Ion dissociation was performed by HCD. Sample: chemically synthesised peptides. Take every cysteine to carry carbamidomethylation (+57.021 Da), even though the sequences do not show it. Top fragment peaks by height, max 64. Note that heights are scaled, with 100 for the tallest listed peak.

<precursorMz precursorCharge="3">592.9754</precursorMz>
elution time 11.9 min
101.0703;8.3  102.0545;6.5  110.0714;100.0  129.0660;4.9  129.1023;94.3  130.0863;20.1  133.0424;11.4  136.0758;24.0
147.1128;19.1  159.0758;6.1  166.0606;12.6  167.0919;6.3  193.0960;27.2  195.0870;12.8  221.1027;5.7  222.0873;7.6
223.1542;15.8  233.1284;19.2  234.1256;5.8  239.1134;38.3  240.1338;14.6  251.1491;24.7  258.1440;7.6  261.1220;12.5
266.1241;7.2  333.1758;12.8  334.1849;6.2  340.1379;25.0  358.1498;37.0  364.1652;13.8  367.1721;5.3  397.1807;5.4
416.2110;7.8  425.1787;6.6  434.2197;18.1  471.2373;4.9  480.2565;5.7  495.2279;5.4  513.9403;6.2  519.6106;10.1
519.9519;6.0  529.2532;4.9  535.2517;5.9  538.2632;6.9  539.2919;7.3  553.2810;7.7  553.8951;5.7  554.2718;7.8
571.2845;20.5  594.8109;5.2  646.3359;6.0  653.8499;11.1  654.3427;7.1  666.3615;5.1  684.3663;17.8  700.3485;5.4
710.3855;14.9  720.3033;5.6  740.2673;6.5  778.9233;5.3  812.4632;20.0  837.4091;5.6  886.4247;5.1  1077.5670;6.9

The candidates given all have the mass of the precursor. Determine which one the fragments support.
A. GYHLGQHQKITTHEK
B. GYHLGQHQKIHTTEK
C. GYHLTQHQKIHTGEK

GYHLTQHQKIHTGEK, option C.

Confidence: very high, 99%
Ions assigned: 110.0714 (immonium H), 129.1023 (y1-H2O), 239.1134 (internal HT), 358.1498 (b3), 193.0960 (a2), 340.1379 (b3-H2O), 251.1491 (internal HL), 136.0758 (immonium Y), 571.2845 (y5), 130.0863 (y1-NH3), 812.4632 (y7), 147.1128 (y1), 434.2197 (y4), 684.3663 (y6), 223.1542 (internal HL-CO), 710.3855 (y12++), 333.1758 (y3), 653.8499 (y11++), 519.6106 (y13+++), 101.0703 (immonium Q), 554.2718 (b5-H2O), 416.2110 (y4-H2O), 553.2810 (y5-H2O), 258.1440 (y2-H2O), 539.2919 (y9++), 266.1241 (internal QH), 1077.5670 (y9), 425.1787 (internal HTGE), 102.0545 (immonium E), 167.0919 (y3++), 159.0758 (internal TG), 221.1027 (internal HT-H2O), 480.2565 (internal HLTQ), 837.4091 (b7), 495.2279 (internal TQHQ), 700.3485 (b6), 367.1721 (internal TQH), 778.9233 (y13++), 594.8109 (b10-H2O++), 666.3615 (y6-H2O), 471.2373 (b4)